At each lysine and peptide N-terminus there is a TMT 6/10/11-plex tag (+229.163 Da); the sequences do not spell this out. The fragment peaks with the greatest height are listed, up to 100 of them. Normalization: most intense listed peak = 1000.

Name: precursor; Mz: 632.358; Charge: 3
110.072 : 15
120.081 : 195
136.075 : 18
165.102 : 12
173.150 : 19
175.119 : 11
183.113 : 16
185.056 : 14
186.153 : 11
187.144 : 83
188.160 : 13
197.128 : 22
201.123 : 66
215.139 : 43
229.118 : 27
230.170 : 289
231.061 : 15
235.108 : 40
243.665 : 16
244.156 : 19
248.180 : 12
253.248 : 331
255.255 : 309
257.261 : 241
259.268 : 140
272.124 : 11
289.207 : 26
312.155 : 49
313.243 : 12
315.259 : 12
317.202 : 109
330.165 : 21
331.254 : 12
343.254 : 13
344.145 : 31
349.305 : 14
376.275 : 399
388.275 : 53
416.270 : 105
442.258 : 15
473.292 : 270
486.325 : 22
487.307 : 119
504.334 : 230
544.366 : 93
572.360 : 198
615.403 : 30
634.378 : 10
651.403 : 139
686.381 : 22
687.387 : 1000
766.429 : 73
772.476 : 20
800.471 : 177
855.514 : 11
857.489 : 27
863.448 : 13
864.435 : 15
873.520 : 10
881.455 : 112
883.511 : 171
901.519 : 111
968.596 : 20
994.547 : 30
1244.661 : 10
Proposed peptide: SVGVDLTLDDFQK
Certainty: 0.99
Mods: only the fixed ones
Elemental formula: C79[13C]8H141N17[15N]2O27
Calculated mass: 1894.0453 Da
Bond coverage: 12 of 12
Precursor neutral mass: 1894.052 Da
Residues the ladder does not order: none
Peak assignments:
Imm-F 120.081
int LT-CO 187.144
int LT-H2O 197.128
int DL-CO 201.123
int LT 215.139
int DL 229.118
cleaved tag 230.170
int DD 231.061
y2-NH3++ 244.156
int GVD 272.124
a1 289.207
int DLT-H2O 312.155
b1 317.202
int DLT 330.165
int LDD 344.145
y1 376.275
a2 388.275
b2 416.270
b3 473.292
y2-H2O 486.325
y2-NH3 487.307
y2 504.334
a4 544.366
b4 572.360
y3-NH3 634.378
y3 651.403
b5 687.387
y4 766.429
a6 772.476
b6 800.471
y5-H2O 863.448
y5-NH3 864.435
a7 873.520
y5 881.455
b7-H2O 883.511
b7 901.519
y6 994.547
b10 1244.661

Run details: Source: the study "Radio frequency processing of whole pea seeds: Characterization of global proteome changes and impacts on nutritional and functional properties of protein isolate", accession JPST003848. Sample organism: Lathyrus oleraceus subsp. oleraceus. Protein cleavage by trypsin. The instrument in this experiment was Q Exactive.